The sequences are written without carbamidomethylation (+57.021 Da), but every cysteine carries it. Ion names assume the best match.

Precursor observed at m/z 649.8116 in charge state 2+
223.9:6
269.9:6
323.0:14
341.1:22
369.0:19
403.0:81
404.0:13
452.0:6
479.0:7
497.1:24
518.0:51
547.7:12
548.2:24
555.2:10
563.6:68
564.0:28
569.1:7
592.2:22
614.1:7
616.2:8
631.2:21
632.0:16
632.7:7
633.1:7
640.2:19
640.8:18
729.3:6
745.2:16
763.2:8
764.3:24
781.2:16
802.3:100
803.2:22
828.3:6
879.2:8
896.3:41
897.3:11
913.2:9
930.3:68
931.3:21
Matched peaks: 269.9 -> b3 | 341.1 -> a4 | 369.0 -> b4 | 403.0 -> y3 | 404.0 -> y3 M+1 | 479.0 -> b5-H2O | 497.1 -> b5 | 518.0 -> y4 | 563.6 -> y10++ | 592.2 -> y11++ | 614.1 -> y5-NH3 | 631.2 -> y5 | 640.8 -> parent-H2O++ | 745.2 -> y6 | 763.2 -> b8-H2O | 764.3 -> b8-NH3 | 781.2 -> b8 | 802.3 -> y7 | 803.2 -> y7 M+1 | 879.2 -> b9-NH3 | 896.3 -> b9 | 897.3 -> b9 M+1 | 913.2 -> y8-NH3 | 930.3 -> y8 | 931.3 -> y8 M+1
Call: DGPVQGNLDPMR
How sure: confident
Monoisotopic mass: 1297.6085 Da; Precursor mass error: +0.1 ppm; Backbone bonds with an ion: 9 of 11; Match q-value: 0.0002; Neutral mass: 1297.609 Da; Residues whose order the peaks leave open: P10-R12

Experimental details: Sample organism: Rhizobium cf. leguminosarum. Peptides were generated by digestion with trypsin. Fragment spectra were generated by CID and measured on LTQ Orbitrap Elite. Fragment tolerance: 0.5 m/z.